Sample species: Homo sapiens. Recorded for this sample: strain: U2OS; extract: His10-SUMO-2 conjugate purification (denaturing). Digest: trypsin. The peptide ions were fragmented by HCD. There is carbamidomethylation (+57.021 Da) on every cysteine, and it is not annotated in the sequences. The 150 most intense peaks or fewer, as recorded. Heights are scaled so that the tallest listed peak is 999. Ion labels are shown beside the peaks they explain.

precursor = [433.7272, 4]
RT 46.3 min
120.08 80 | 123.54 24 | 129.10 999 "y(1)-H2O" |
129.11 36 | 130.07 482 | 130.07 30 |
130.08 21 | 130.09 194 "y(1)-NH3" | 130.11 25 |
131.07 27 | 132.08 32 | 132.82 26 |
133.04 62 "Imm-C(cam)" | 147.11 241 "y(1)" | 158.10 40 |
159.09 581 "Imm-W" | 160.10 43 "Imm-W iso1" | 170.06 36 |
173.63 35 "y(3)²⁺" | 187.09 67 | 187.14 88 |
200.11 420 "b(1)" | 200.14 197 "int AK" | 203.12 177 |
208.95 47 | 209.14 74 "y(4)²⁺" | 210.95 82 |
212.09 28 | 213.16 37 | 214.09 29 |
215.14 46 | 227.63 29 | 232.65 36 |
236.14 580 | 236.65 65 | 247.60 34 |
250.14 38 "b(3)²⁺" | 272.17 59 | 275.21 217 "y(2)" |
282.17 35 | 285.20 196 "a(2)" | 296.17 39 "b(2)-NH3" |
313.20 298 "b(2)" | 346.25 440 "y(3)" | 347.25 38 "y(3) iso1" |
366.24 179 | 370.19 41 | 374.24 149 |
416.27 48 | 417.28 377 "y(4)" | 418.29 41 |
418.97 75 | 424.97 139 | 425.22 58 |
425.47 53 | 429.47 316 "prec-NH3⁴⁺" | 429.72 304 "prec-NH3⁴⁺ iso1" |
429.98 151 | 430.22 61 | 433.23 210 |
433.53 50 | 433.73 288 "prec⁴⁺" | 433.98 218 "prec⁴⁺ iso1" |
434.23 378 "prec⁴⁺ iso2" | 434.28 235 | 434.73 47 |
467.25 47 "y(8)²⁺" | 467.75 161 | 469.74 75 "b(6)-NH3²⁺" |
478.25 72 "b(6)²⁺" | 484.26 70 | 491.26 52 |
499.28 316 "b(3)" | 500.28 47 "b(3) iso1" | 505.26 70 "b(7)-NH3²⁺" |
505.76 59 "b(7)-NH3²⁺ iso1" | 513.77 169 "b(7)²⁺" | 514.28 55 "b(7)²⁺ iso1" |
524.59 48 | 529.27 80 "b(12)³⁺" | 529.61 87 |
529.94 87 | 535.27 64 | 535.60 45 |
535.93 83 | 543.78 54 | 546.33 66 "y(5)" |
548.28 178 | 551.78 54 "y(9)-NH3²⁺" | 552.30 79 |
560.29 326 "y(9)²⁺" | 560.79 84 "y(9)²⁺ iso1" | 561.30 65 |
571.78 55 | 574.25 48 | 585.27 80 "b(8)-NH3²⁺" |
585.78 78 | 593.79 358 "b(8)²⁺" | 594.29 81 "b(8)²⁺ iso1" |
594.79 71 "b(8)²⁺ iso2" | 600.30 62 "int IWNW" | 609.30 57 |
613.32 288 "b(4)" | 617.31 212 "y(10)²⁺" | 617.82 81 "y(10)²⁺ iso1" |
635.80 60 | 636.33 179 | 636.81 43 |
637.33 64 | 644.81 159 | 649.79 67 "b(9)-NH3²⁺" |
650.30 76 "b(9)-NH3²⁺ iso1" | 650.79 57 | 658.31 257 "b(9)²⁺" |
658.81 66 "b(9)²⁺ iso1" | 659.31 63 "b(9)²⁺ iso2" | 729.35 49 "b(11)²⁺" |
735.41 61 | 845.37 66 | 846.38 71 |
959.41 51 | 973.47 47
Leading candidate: [Carbamyl]-RIWNWRACEAAKK, almost certain, 99%
Modifications: carbamylation on the N-terminus
Formula: C76H118N26O19S
Error: +0.6 ppm
Intensity explained: 61%
Cleavages seen: 12 of 12
From protein: Cyclin-T1 (CCNT1, O60563)
Position in protein: 254-266
Protein's organism: Homo sapiens
Precursor neutral mass: 1730.880 Da